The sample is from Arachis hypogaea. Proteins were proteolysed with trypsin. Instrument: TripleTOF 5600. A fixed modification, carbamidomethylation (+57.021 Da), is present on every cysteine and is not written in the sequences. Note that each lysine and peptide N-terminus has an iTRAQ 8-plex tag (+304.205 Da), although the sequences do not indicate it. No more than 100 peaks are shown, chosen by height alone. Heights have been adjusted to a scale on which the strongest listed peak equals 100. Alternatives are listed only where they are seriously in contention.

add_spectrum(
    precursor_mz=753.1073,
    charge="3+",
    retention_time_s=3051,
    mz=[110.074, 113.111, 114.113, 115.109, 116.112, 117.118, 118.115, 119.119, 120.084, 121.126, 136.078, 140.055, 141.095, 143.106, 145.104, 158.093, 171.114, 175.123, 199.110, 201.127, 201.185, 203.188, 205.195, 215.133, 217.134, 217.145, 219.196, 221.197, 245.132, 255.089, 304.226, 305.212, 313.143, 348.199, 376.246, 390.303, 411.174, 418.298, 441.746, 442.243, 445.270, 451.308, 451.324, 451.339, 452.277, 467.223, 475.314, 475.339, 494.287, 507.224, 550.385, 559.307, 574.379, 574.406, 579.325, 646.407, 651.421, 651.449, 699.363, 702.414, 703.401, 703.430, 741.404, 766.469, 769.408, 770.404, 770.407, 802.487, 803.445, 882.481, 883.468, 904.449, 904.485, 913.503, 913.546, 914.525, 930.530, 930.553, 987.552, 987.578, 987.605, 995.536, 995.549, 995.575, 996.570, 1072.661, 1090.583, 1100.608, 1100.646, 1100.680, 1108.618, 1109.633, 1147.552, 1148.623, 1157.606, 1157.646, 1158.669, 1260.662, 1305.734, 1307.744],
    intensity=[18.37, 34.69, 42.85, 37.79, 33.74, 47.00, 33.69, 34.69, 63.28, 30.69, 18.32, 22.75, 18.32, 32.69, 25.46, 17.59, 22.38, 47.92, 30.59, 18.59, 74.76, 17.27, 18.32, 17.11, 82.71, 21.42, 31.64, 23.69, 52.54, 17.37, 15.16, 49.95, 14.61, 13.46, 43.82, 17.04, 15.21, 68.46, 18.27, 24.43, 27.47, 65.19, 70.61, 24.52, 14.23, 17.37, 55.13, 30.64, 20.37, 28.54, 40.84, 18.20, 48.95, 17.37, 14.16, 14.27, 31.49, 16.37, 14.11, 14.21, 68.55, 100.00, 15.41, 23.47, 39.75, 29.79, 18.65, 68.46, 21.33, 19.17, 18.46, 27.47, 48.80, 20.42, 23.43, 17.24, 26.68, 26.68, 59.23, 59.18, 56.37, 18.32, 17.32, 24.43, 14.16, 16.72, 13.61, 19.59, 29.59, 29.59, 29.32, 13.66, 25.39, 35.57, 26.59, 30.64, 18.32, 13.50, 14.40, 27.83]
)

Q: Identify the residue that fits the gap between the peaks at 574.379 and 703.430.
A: Subtraction gives 129.051, which matches the residue mass of glutamate (E) (129.043).

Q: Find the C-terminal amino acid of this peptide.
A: Lysine, K.

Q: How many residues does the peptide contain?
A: Peptide length = 15 residues.

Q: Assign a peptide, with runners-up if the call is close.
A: LGVEVQGLPFFDTVK, very high, 99%

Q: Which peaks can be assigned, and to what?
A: 703.430 is b4 | 451.324 is y1 | 418.298 is b1 | 802.487 is b5 | 987.578 is b7 | 475.314 is b2 | 305.212 is cleaved tag | 574.379 is b3 | 117.118 is reporter | 114.113 is reporter | 550.385 is y2 | 115.109 is reporter | 113.111 is reporter | 119.119 is reporter | 116.112 is reporter | 118.115 is reporter | 651.421 is y3 | 1157.646 is y7 | 1100.646 is b8 | 507.224 is internal-PFFD | 930.553 is b6 | 766.469 is y4 | 913.546 is y5 | 883.468 is y13-NH3²⁺ | 390.303 is a1 | 1072.661 is a8 | 579.325 is y7²⁺

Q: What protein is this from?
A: Glycine cleavage system P protein (Ahy_A06g030702, A0A445CXA1), residues 200 to 214.

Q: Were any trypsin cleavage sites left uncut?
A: Count: 0.

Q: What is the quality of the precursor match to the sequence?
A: We calculate m/z 753.1066, so the error is +0.9 ppm.